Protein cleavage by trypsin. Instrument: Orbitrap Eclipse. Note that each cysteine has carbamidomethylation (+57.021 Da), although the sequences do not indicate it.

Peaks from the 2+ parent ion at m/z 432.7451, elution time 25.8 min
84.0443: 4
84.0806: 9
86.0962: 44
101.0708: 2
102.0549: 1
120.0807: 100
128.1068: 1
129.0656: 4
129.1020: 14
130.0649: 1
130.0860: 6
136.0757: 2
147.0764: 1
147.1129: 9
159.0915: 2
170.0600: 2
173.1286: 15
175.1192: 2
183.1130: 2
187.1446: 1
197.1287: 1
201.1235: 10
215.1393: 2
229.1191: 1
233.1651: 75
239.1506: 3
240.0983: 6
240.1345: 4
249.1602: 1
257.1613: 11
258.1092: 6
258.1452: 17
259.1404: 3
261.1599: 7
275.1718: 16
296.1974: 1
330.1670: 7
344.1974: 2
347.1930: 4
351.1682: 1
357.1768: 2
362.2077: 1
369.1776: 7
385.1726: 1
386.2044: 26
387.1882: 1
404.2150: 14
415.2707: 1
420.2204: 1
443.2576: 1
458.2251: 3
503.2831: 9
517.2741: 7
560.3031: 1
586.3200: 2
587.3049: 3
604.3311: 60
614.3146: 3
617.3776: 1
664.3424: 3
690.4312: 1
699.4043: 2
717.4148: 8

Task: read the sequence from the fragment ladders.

The 2+ precursor at m/z 432.7451 corresponds to a neutral mass of 863.476 Da.

Reading the y ions from the C-terminus, with water plus a proton (19.018) as the start:
y1 147.1129: +128.0951 = K
y2 275.1718: +128.0589 = Q
y3 404.2150: +129.0432 = E
y4 503.2831: +99.0681 = V
y5 604.3311: +101.0480 = T
y6 717.4148: +113.0837 = L/I
From the final y ion to the whole peptide (MH+): 147.07 = F

b-ion ladder, read starting at the N-terminus, from a single proton (1.007):
b2 261.1599: +260.1526 = tentatively F + L/I, order unknown
b3 362.2077: +101.0478 = T

The match is FITVEQK (calculated mass 863.475 Da). The ladders do not distinguish L from I.

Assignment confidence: near certain, 99%
Annotation: imm. E-H2O at 84.0443, imm. K-NH3 at 84.0806, imm. L/I at 86.0962, imm. Q at 101.0708, imm. E at 102.0549, imm. F at 120.0807, y1-H2O at 129.1020, y1-NH3 at 130.0860, y1 at 147.1129, int TV-CO at 173.1286, int TV-H2O at 183.1130, int IT-CO at 187.1446, int IT-H2O at 197.1287, int TV at 201.1235, int IT at 215.1393, int VE at 229.1191, a2 at 233.1651, int EQ-H2O at 240.0983, y2-H2O at 257.1613, int EQ at 258.1092, y2-NH3 at 258.1452, b2 at 261.1599, y2 at 275.1718, int TVE at 330.1670, b3-H2O at 344.1974, int VEQ at 357.1768, b3 at 362.2077, y3-H2O at 386.2044, y3-NH3 at 387.1882, y3 at 404.2150, int TVEQ at 458.2251, y4 at 503.2831, y5-H2O at 586.3200, y5-NH3 at 587.3049, y5 at 604.3311, y6-H2O at 699.4043, y6 at 717.4148